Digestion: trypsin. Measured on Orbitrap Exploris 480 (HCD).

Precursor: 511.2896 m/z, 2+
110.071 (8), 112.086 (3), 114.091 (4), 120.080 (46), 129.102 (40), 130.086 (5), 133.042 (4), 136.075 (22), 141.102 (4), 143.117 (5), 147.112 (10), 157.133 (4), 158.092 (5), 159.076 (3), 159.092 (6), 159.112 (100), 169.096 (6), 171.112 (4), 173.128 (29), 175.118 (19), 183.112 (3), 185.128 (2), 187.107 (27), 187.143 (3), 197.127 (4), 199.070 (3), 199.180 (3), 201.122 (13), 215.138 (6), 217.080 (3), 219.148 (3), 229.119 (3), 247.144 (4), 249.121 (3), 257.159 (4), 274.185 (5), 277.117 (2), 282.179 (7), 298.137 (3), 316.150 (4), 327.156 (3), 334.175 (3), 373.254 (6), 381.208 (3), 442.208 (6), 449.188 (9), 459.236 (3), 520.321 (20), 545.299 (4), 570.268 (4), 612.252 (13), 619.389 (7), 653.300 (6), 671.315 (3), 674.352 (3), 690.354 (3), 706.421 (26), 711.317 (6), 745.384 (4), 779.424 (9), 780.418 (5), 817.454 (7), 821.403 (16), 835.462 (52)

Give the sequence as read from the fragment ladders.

In neutral form, the 2+ precursor at m/z 511.2896 has a mass of 1020.565 Da.

The y-ion series, read from the C-terminus, with a start of 19.018 (water plus a proton):
y1 175.118: +156.100 = R
y2 274.185: +99.067 = V
y3 373.254: +99.069 = V
y4 520.321: +147.067 = F
y5 619.389: +99.068 = V
y6 706.421: +87.032 = S
y7 835.462: +129.041 = E
Spacing between the final y ion and MH+: 186.11 = a gap that may be S + V (this step gives no order)

Take a proton (1.007) as the start and read the b series from the N-terminus:
b2 187.107: +186.100 = a gap that may be S + V (this step gives no order)
b3 316.150: +129.043 = E

Together the steps give [gap 186.100]ESVFVVR, with each open stretch written as its mass.

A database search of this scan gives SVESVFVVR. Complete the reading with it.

The gap of 186.100 is SV, calculated 186.100.
The peptide's calculated mass is 1020.560 Da.

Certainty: 99%
Annotated peaks: 112.086 imm R-NH3 | 120.080 imm F | 158.092 y1-NH3+ | 159.112 a2+ | 169.096 b2-H2O+ | 175.118 y1+ | 187.107 b2+ | 199.070 int(ES-H2O) | 201.122 int(VE-CO) | 217.080 int(ES) | 219.148 int(VF-CO) | 229.119 int(VE) | 247.144 int(VF) | 257.159 y2-NH3+ | 274.185 y2+ | 298.137 b3-H2O+ | 316.150 b3+ | 334.175 int(SVF) | 373.254 y3+ | 520.321 y4+ | 619.389 y5+ | 706.421 y6+ | 817.454 y7-H2O+ | 835.462 y7+